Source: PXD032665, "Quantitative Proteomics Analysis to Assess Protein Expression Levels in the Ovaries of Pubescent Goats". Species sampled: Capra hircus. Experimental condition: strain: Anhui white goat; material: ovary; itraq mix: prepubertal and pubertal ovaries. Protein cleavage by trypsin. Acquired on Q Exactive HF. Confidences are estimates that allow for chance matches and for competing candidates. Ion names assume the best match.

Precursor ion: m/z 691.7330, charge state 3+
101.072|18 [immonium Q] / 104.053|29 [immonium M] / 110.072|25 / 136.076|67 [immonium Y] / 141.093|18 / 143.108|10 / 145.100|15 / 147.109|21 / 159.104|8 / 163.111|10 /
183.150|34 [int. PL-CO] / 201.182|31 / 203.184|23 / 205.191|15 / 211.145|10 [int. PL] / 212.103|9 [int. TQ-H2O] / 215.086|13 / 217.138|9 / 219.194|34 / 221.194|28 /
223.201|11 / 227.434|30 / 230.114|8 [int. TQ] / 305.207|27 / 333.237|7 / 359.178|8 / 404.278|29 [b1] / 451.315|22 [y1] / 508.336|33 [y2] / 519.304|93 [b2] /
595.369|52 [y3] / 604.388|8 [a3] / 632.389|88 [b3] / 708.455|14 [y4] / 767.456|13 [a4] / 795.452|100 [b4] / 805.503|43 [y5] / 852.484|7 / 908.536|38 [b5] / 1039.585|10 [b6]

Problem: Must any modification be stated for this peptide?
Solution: Affirmative: an iTRAQ 8-plex tag on the N-terminus and an iTRAQ 8-plex tag on K13.

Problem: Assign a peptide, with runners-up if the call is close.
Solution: (+304.21)-VDIYIMTQPLSGK(+304.21), 99%